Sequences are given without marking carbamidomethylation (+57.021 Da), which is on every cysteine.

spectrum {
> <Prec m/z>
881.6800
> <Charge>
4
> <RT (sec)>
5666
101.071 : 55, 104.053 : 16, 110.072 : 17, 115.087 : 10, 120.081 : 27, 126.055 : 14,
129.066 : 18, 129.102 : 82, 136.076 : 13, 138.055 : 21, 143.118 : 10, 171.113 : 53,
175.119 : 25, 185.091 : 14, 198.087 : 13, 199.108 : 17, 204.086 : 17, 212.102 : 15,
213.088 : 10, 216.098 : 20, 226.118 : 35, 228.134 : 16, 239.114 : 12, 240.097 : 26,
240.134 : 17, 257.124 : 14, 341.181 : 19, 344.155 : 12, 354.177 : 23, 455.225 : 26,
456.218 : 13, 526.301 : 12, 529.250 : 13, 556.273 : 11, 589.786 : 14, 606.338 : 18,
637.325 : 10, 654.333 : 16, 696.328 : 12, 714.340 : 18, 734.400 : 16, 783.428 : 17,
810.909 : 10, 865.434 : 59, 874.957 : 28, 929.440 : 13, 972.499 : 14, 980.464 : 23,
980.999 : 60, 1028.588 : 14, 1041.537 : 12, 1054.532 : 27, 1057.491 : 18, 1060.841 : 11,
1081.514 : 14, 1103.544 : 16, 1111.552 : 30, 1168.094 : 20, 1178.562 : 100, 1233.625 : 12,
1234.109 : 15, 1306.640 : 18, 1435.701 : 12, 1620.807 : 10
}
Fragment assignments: 101.071 -> imm. Q; 104.053 -> imm. M; 120.081 -> imm. F; 171.113 -> a2; 175.119 -> y1; 185.091 -> internal PD-CO; 198.087 -> internal SQ-H2O; 199.108 -> b2; 213.088 -> internal PD; 216.098 -> internal SQ; 226.118 -> internal PQ; 228.134 -> internal LN; 257.124 -> internal QQ; 341.181 -> internal PDK; 344.155 -> internal SQQ; 354.177 -> internal PQQ; 455.225 -> b4; 526.301 -> internal PDKGK; 556.273 -> b5; 589.786 -> y10++; 606.338 -> y5; 654.333 -> y17+++; 696.328 -> b7-H2O; 714.340 -> b7; 734.400 -> y6; 810.909 -> y14++; 865.434 -> y7; 874.957 -> y15++; 929.440 -> b9; 972.499 -> y17-NH3++; 980.464 -> y8; 980.999 -> y17++; 1054.532 -> y18++; 1057.491 -> b10; 1081.514 -> y9; 1111.552 -> y19++; 1168.094 -> y20++; 1178.562 -> y10; 1233.625 -> y21++; 1306.640 -> y11; 1435.701 -> y12; 1620.807 -> y14
Peptide: TPQQTSASQQMLNFPDKGKEKPTDMQNFGLR picked at isotope +1
Estimated probability: 75%
Lower-ranked matches: TPQQTSASQQMLN(+0.98)FPDKGKEKPTDMQNFGLR (confidence 5%); TPQQTSASQQ(+0.98)MLNFPDKGKEKPTDMQNFGLR (confidence 5%)
Observed mass: 3522.691 Da (M+1 peak)

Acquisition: Species: Homo sapiens. Recorded for this sample: material: peripheral blood mononuclear cells; treatment: untreated control; extract: nuclear proteins; method: Q Exactive LC-MS/MS. Peptides were produced with trypsin as the protease. Fragmentation by HCD.